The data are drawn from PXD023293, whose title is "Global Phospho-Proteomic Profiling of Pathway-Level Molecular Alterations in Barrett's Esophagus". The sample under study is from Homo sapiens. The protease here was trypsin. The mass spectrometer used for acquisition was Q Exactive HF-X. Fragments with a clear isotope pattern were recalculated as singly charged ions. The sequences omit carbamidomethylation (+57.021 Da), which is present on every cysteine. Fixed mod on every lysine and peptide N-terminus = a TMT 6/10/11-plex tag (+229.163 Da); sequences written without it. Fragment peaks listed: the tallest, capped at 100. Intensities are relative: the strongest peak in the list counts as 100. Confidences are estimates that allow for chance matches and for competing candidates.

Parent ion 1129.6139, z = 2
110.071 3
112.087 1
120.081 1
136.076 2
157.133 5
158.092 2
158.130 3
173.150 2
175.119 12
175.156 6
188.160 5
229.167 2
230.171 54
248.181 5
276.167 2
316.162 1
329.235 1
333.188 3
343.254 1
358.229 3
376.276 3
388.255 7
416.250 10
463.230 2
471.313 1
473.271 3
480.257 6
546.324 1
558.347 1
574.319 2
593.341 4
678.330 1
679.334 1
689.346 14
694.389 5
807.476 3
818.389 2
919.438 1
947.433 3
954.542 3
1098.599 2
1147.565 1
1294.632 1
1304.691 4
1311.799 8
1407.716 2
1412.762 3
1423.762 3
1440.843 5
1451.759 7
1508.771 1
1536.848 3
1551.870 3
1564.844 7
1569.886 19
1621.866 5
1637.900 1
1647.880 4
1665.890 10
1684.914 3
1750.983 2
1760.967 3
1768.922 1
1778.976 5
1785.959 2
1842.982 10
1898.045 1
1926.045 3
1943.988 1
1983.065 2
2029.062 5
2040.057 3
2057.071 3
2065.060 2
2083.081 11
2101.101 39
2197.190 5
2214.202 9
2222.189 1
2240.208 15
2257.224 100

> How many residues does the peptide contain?
It has 15 residues.

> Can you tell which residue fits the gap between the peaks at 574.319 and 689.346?
That is a gap of 115.027, so it matches aspartate (D) (residue mass 115.027).

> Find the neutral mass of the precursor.
Taking the proton mass 1.00728 off the m/z and then multiplying by 2 gives 2257.213 Da.

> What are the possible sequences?
* WGTDEEKFITIFGTR [0.99]

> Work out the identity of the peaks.
Imm-R-NH3 = 112.09 | Imm-F = 120.08 | y1-NH3 = 158.09 | y1 = 175.12 | tag ion = 230.17 | y2 = 276.17 | y3-NH3 = 316.16 | y3 = 333.19 | a1 = 388.26 | b1 = 416.25 | y4-NH3 = 463.23 | b2 = 473.27 | y4 = 480.26 | a3 = 546.32 | b3 = 574.32 | y5 = 593.34 | b4 = 689.35 | y6 = 694.39 | y7 = 807.48 | b5 = 818.39 | a6 = 919.44 | b6 = 947.43 | y8 = 954.54 | b7 = 1304.69 | y9 = 1311.80 | a8 = 1423.76 | y10 = 1440.84 | b8 = 1451.76 | a9 = 1536.85 | y11-H2O = 1551.87 | b9 = 1564.84 | y11 = 1569.89 | a10 = 1637.90 | b10-H2O = 1647.88 | b10 = 1665.89 | y12 = 1684.91 | a11 = 1750.98 | b11-H2O = 1760.97 | y13-NH3 = 1768.92 | b11 = 1778.98 | y13 = 1785.96 | y14 = 1842.98 | a12 = 1898.05 | b12 = 1926.05 | b13 = 1983.07